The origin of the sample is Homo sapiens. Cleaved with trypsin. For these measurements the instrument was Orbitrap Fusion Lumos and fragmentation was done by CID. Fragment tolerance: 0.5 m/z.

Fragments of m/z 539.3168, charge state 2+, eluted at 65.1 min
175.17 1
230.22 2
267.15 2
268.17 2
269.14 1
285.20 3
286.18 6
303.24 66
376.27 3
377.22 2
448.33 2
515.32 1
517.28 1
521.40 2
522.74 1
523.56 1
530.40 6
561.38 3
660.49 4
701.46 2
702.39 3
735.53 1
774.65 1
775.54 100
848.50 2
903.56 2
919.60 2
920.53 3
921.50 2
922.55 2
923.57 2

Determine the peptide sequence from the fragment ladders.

The precursor has m/z 539.3168 and charge 2+, which gives a neutral mass of 1076.619 Da.

With water plus a proton (19.018) as the starting point, the y ladder from the C-terminus reads:
y1 175.17: +156.15 = R
y2 303.24: +128.07 = Q
y? 701.46: +398.22 = a gap, left open
Delta (MH+ - last y): 376.17 = F with the terminal +229.16

b ladder, starting at 1.007 for a proton, read from the N-terminus:
b2 448.33: +447.32 = a gap, perhaps A + F, or A + M(+15.99), or M + S, after taking off the terminal +229.16
b3 561.38: +113.05 = L/I
b4 660.49: +99.11 = V
b5 775.54: +115.05 = D
b6 903.56: +128.02 = Q
Delta mass, final b ion to full peptide (MH+ minus water): 156.06 = R

Joining the ladders at b 448.33 and y 701.46: 71.16 = A

For the matched peptide, [+229.1629]-FALVDQR, the calculated mass is 1076.618 Da. These steps cannot tell L from I.

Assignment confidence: 99%
Peaks accounted for: 175.17 [y1], 303.24 [y2], 701.46 [y6], 448.33 [b2], 561.38 [b3], 660.49 [b4], 775.54 [b5], 903.56 [b6], 285.20 [y2-H2O], 286.18 [y2-NH3], 530.40 [prec-H2O++]